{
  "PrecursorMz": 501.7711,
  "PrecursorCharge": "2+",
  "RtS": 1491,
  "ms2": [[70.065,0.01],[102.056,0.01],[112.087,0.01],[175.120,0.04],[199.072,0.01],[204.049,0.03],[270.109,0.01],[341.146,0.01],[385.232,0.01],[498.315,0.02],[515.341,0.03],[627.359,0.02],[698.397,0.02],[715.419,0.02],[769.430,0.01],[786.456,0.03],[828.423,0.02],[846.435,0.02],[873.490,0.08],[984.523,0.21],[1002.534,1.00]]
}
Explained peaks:
- 175.120: y1 +R
- 515.341: y4 +LAR
- 715.419: y6 +AE
- 786.456: y7 +A
- 873.490: y8 +S
- 828.423: b8
- 385.232: y3-NH3
- 498.315: y4-NH3
- 627.359: y5-NH3
- 698.397: y6-NH3
- 769.430: y7-NH3
- 199.072: b2-H2O
- 270.109: b3-H2O
- 341.146: b4-H2O
- 102.056: a1
- 1002.534: precursor
- 112.087: Imm-R-NH3
ID: ESAAELARR (high)
PTMs: none; Precursor error: +2.2 ppm; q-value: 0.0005; Species: Homo sapiens; Observed mass: 1001.528 Da; Stretches of unproven order: A4-E5, L6-R8

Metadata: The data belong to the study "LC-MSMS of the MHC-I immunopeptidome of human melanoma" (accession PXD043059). Sample origin: Homo sapiens. Digestion enzyme: none used. The instrument in this experiment was orbitrap.